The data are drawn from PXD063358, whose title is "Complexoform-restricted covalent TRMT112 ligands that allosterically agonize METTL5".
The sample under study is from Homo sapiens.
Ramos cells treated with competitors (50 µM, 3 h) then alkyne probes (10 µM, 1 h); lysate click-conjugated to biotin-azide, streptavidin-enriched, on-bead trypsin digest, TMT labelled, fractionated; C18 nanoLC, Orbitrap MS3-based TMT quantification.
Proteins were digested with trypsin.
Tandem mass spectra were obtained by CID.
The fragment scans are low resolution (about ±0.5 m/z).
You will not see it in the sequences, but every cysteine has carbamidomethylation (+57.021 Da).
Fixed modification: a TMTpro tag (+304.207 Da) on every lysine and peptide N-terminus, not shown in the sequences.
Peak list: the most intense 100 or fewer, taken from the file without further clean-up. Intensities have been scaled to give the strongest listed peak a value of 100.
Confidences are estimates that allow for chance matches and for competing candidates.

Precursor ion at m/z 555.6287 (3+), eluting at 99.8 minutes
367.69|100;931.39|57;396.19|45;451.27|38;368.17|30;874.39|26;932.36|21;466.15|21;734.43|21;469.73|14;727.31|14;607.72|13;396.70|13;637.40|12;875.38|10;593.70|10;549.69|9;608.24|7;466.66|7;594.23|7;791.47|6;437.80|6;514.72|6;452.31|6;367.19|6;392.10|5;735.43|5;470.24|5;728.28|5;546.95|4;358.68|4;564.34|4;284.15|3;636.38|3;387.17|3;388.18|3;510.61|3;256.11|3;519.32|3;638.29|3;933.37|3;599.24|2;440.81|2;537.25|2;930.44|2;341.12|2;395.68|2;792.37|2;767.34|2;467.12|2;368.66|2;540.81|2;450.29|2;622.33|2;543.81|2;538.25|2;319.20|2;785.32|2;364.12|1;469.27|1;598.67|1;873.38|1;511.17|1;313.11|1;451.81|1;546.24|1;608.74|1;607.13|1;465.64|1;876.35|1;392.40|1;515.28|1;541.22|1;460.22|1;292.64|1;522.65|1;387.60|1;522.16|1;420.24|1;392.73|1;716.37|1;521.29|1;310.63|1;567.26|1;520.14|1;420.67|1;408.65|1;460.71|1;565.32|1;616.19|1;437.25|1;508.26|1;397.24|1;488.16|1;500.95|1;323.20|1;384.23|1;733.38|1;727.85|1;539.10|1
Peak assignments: {"451.27": "y1", "637.40": "y2", "734.43": "y3", "367.69": "y3++", "791.47": "y4", "396.19": "y4++", "469.73": "y5++", "727.31": "b3", "874.39": "b4", "437.80": "b4++", "931.39": "b5", "466.15": "b5++", "514.72": "b6++", "607.72": "b7++", "638.29": "y2 iso1", "735.43": "y3 iso1", "792.37": "y4 iso1", "875.38": "b4 iso1", "932.36": "b5 iso1"}
Candidates:
1) DFCFGPWK - 99%
PTMs: only the fixed ones; Formula: C67[13C]14H115N13[15N]4O18S; Error: -2.1 ppm; Backbone bonds with an ion: 5 of 7; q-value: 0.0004; Species: Homo sapiens